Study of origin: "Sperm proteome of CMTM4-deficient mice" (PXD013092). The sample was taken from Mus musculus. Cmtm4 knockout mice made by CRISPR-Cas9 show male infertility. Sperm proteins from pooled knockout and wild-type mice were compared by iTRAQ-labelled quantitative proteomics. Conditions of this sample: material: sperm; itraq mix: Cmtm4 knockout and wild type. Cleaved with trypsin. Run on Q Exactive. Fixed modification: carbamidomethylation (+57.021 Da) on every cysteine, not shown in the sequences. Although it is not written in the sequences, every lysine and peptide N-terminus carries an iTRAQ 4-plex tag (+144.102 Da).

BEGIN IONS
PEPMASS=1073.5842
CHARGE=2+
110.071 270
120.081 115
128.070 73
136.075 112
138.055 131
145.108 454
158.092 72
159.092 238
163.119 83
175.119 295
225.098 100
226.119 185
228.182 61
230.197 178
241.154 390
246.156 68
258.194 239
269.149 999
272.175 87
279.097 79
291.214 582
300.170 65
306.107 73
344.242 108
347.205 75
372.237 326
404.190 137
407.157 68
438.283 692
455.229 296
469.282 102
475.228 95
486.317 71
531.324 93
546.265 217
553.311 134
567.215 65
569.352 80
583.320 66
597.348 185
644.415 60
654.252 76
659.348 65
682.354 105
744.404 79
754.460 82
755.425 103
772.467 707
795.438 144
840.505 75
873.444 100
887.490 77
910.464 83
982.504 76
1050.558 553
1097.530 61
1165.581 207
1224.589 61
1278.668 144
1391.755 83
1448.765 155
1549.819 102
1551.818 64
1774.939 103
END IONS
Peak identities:
ion	m/z
y1 +R	175.119
y2 +A	246.156
y3 +T	347.205
y5 +AL	531.324
y6 +L	644.415
y7 +Q	772.467
y8 +D	887.490
y9 +Y	1050.558
y10 +D	1165.581
y11 +I	1278.668
y12 +L	1391.755
y13 +G	1448.765
y14 +T	1549.819
y16 +PQ	1774.939
b1 +L	258.194
b2 +N	372.237
b3 +P	469.282
b4 +Q	597.348
b6 +TG	755.425
y1-NH3	158.092
y7-H2O	754.460
a1	230.197
a2	344.242
a4	569.352
int(YDQ)	407.157
immonium Y	136.075
intact tag	145.108
Ranking:
  LNPQTGLIDYDQLALTAR, 99%
Elemental formula: C92[13C]3H156N25[15N]O30; Calculated mass: 2145.1552 Da; Order taken from the database: A14-L15